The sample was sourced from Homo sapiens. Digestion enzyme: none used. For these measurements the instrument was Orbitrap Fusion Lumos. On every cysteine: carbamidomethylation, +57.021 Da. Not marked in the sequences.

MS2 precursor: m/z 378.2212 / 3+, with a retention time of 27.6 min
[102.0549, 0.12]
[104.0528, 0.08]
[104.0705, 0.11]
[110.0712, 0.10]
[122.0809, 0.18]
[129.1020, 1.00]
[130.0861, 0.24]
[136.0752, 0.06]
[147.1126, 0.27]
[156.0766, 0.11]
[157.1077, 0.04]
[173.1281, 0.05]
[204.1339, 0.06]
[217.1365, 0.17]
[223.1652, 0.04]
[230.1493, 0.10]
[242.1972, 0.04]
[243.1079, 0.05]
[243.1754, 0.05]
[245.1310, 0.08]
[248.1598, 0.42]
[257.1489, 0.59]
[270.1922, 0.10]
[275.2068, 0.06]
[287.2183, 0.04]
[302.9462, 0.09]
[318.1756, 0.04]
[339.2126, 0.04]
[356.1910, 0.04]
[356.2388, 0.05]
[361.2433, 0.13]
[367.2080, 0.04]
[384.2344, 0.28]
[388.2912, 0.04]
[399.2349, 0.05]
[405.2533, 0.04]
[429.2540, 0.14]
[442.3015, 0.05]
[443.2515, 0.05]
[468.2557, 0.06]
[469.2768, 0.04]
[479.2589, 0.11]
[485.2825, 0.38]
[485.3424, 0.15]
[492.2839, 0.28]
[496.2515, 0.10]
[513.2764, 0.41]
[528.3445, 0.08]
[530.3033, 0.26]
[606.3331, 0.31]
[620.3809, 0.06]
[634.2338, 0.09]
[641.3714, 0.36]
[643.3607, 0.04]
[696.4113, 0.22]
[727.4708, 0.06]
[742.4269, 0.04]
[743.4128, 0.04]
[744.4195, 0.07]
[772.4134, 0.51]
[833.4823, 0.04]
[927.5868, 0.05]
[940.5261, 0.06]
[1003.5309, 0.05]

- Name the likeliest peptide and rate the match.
  RLNEKMITK, probability 99%

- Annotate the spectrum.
  - 147.1126: y1
- 248.1598: y2
- 361.2433: y3
- 492.2839: y4
- 620.3809: y5
- 270.1922: b2
- 384.2344: b3
- 513.2764: b4
- 641.3714: b5
- 772.4134: b6
- 443.2515: b7^2
- 129.1020: y1-H2O
- 130.0861: y1-NH3
- 230.1493: y2-H2O
- 367.2080: b3-NH3
- 496.2515: b4-NH3
- 242.1972: a2
- 356.2388: a3
- 485.2825: a4
- 744.4195: a6
- 102.0549: imm(E)
- 104.0528: imm(M)

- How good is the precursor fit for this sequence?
  Referenced to the computed m/z of 378.2217, the error is -1.4 ppm.

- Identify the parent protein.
  Ankyrin repeat domain-containing protein 18A (ANKRD18A, Q8IVF6), residues 374 to 382.

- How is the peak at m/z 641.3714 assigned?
  You are looking at b5 at m/z 641.3714, which corresponds to the first 5 residues (RLNEK), charge 1+.